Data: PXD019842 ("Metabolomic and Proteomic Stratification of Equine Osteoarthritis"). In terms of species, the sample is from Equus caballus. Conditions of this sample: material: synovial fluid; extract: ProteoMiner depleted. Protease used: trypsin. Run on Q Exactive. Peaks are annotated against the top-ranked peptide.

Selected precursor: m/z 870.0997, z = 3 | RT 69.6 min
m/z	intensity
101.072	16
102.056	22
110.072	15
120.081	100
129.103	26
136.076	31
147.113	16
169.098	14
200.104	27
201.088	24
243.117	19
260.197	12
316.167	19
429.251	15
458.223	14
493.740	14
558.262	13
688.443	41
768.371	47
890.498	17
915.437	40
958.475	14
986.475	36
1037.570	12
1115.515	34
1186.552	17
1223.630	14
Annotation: {"y1+": 147.113, "y2+": 260.197, "y6+": 688.443, "y8+": 890.498, "y9+": 1037.570, "y11+": 1223.630, "b5+": 768.371, "b6+": 915.437, "b6++": 458.223, "b7+": 986.475, "b7++": 493.740, "b8+": 1115.515, "b8++": 558.262, "b9+": 1186.552, "a1+": 129.103, "a7+": 958.475, "internal PA": 169.098, "internal AQ": 200.104, "internal AE": 201.088, "internal PAF": 316.167, "internal PAFI": 429.251, "imm Q": 101.072, "imm E": 102.056, "imm F": 120.081, "imm Y": 136.076}
Call: (+57.02)-VREYYFAEAQAADFSDPAFILK
How sure: likely
Neutral mass: 2607.277 Da